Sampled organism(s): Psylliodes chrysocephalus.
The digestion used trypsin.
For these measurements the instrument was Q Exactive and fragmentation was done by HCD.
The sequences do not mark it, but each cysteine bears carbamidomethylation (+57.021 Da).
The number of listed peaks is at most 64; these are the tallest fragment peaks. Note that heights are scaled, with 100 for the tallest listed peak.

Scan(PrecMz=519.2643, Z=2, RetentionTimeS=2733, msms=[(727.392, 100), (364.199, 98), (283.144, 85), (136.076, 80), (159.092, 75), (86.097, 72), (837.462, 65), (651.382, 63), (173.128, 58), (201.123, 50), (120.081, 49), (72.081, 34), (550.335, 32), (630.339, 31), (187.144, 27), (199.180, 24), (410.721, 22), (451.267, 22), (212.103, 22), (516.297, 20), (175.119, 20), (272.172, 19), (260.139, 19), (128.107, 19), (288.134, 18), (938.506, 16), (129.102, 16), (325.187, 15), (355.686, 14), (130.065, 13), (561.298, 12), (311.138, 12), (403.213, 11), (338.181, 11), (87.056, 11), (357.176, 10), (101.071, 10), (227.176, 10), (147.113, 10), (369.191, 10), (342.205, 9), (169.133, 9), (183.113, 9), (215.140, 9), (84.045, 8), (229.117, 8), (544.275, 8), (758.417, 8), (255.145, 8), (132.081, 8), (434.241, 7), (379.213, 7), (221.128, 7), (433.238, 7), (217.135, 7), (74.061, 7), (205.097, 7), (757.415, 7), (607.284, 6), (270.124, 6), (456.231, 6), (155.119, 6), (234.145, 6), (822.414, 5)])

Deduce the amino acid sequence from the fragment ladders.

With m/z 519.2643 and charge 2+, the precursor has a neutral mass of 1036.514 Da.

y ladder (C-terminus first), start = water + proton (19.018):
y1 175.119: +156.101 = R
y2 272.172: +97.053 = P
y3 403.213: +131.041 = M
y4 516.297: +113.084 = L/I
y5 630.339: +114.042 = N
y6 727.392: +97.053 = P
Mass difference, last y ion to MH+: 310.13 = a gap that fits F + Y (order open)

From these steps alone: [310.13]PNLMPR. Each L may be isoleucine.

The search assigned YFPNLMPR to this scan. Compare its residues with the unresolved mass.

310.13: YF, 310.132 by calculation
Whole peptide: calculated 1036.516 Da, measured 1036.514.

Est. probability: 99%
Matched peaks:
175.119 y1
272.172 y2
403.213 y3
516.297 y4
630.339 y5
727.392 y6
364.199 y6++
311.138 b2
255.145 y2-NH3
355.686 y6-NH3++
283.144 a2
212.103 PN internal
325.187 PNL internal
456.231 PNLM internal
86.097 immonium L/I
87.056 immonium N
120.081 immonium F
136.076 immonium Y